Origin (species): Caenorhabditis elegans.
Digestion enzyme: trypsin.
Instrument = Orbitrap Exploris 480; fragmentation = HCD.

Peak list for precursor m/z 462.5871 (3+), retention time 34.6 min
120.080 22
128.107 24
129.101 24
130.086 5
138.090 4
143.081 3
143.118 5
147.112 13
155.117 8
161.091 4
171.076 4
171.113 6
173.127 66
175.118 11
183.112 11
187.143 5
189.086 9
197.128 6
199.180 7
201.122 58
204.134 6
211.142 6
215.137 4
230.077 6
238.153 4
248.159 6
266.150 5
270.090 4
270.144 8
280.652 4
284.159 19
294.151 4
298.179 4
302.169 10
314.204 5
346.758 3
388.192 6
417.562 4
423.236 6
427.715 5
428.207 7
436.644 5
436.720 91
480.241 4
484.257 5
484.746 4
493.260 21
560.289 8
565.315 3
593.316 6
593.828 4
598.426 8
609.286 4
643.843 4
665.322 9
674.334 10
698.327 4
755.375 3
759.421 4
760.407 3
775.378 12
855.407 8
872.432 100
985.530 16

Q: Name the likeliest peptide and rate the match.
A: VTSLLPTNHFTR
ID confidence: almost certain

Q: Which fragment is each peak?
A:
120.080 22 immonium F
128.107 24 ?
129.101 24 ?
130.086 5 ?
138.090 4 ?
143.081 3 ?
143.118 5 ?
147.112 13 ?
155.117 8 ?
161.091 4 int TS-CO
171.076 4 int TS-H2O
171.113 6 ?
173.127 66 a2
175.118 11 y1
183.112 11 b2-H2O
187.143 5 ?
189.086 9 int TS
197.128 6 ?
199.180 7 ?
201.122 58 b2
204.134 6 ?
211.142 6 int LP
215.137 4 ?
230.077 6 ?
238.153 4 ?
248.159 6 ?
266.150 5 ?
270.090 4 ?
270.144 8 b3-H2O
280.652 4 y4^2+
284.159 19 int TSL-H2O
294.151 4 ?
298.179 4 ?
302.169 10 int TSL
314.204 5 int SLL
346.758 3 ?
388.192 6 y6^2+
417.562 4 ?
423.236 6 y3
427.715 5 y7-H2O^2+
428.207 7 y7-NH3^2+
436.644 5 ?
436.720 91 y7^2+
480.241 4 ?
484.257 5 y8-H2O^2+
484.746 4 y8-NH3^2+
493.260 21 y8^2+
560.289 8 y4
565.315 3 ?
593.316 6 y10^2+
593.828 4 ?
598.426 8 ?
609.286 4 ?
643.843 4 y11^2+
665.322 9 ?
674.334 10 y5
698.327 4 int PTNHFT
755.375 3 ?
759.421 4 ?
760.407 3 ?
775.378 12 y6
855.407 8 y7-NH3
872.432 100 y7
985.530 16 ?

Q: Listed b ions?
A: b2.

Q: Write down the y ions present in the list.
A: y1, y3, y4, y5, y6, y7, y8, y10 and y11.